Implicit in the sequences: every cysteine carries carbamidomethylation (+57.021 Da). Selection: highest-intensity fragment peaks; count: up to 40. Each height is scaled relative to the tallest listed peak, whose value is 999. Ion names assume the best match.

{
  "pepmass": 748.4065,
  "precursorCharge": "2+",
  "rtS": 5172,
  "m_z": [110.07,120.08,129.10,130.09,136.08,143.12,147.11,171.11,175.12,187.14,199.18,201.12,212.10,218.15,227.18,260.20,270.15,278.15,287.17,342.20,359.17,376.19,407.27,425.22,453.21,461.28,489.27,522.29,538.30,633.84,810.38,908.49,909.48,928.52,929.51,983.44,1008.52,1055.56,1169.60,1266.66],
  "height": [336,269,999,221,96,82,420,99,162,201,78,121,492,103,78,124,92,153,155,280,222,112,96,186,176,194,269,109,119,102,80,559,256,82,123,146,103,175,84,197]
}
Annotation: 147.11 [y1 +K] | 278.15 [y2 +M] | 425.22 [y3 +F] | 538.30 [y4 +L] | 908.49 [y8] | 1055.56 [y9 +F] | 1169.60 [y10 +N] | 1266.66 [y11 +P] | 633.84 [y11 2+] | 129.10 [y1-H2O] | 130.09 [y1-NH3] | 359.17 [int(PNF)] | 120.08 [immonium F]
Proposed peptides: {"KTPNFPSSVLFMK": "firm"}
PTMs: none
Elemental formula: C70H110N16O18S
Monoisotopic mass: 1494.7905 Da
Precursor error: +5.3 ppm
Intensity explained: 47%
Bond coverage: 8 of 12
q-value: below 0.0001
Protein match: Myoferlin (Myof, Q69ZN7)
Position in protein: 1335-1347
Measured neutral mass: 1494.798 Da
Residues whose order the peaks leave open: K1-T2, P6-V9

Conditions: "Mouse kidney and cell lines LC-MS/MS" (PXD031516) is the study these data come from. organism=Mus musculus. Experimental condition: genotype: wild type. For digestion, trypsin was used. Fragmentation by HCD.